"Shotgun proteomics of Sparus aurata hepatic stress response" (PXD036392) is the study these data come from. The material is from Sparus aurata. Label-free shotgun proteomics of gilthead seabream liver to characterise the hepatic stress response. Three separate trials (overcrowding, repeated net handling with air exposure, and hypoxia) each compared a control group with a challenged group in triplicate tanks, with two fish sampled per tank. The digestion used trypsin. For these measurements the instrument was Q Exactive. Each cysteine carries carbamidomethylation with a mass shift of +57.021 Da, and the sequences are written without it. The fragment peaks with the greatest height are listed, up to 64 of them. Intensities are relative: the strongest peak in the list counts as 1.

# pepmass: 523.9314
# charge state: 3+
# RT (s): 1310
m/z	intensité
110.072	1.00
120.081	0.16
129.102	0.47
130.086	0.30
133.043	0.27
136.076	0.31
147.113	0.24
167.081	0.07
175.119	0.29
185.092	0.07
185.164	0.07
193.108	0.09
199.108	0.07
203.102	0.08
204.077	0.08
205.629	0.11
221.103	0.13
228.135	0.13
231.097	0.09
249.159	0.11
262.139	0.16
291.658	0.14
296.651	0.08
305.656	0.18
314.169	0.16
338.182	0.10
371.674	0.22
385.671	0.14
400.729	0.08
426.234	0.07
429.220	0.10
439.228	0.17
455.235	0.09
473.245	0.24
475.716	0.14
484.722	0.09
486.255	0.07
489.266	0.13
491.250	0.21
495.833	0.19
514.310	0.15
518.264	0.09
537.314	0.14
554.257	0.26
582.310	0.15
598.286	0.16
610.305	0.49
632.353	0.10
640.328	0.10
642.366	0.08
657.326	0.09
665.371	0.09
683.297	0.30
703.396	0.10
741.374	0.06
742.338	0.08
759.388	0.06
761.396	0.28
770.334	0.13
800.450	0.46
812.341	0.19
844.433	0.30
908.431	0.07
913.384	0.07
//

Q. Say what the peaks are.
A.
- 147.113: y1
- 262.139: y2
- 489.266: y4
- 703.396: y6
- 800.450: y7
- 400.729: y7++
- 473.245: b4
- 610.305: b5
- 305.656: b5++
- 770.334: b6
- 385.671: b6++
- 484.722: b8++
- 598.286: b10++
- 129.102: y1-H2O
- 130.086: y1-NH3
- 455.235: b4-H2O
- 296.651: b5-H2O++
- 475.716: b8-H2O++
- 582.310: a5
- 742.338: a6
- 426.234: internal PTIN
- 110.072: imm(H)
- 133.043: imm(C(cam))

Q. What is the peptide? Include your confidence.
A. RNTTHCPTINLDK 99%

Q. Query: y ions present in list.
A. y1, y2, y4, y6 and y7.

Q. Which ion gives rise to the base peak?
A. Ion imm(H) is the peak at m/z 110.072: the immonium ion of histidine.

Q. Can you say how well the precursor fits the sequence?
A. The error is -0.4 ppm, given a calculated m/z of 523.9316.

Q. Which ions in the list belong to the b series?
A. b4, b5, b6, b8 and b10.